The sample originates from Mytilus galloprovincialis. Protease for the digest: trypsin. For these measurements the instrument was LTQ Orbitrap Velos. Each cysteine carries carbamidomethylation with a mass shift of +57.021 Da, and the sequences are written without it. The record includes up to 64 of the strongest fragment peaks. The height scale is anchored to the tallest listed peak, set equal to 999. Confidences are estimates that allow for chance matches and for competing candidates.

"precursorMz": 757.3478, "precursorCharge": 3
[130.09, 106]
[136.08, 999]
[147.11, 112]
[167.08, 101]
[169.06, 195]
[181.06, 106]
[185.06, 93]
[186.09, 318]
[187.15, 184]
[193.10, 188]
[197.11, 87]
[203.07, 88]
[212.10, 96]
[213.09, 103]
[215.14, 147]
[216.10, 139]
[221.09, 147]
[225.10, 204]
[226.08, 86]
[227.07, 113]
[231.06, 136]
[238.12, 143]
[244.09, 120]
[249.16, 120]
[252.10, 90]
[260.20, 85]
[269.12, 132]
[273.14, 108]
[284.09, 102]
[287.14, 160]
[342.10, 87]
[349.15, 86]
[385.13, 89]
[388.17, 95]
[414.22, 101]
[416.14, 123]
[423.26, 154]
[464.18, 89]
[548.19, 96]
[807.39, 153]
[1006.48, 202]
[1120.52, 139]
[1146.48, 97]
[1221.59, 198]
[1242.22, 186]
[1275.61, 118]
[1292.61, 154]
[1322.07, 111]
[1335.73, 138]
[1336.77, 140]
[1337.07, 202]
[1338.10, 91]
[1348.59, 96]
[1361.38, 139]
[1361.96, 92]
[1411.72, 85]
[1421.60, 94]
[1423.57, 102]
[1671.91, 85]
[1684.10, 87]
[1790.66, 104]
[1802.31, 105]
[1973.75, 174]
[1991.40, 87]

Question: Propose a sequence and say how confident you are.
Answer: YGQDDGKTLATNAQCSHYLK (confidence 99%)

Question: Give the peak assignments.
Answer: 130.09 (y1-NH3), 136.08 (Imm-Y), 147.11 (y1), 193.10 (a2), 221.09 (b2), 260.20 (y2), 269.12 (internal-ATN-H2O), 287.14 (internal-ATN), 349.15 (b3), 385.13 (internal-CSH), 388.17 (internal-SHY), 416.14 (internal-GQDD), 423.26 (y3), 464.18 (b4), 548.19 (internal-CSHY), 807.39 (y6), 1006.48 (y8), 1120.52 (y9), 1221.59 (y10), 1292.61 (y11)

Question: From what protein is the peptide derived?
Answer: Apple domain-containing protein (MGAL_10B035461, A0A8B6D329), residues 601 to 620.

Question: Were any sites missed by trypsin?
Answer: Missed sites: 1, after K7.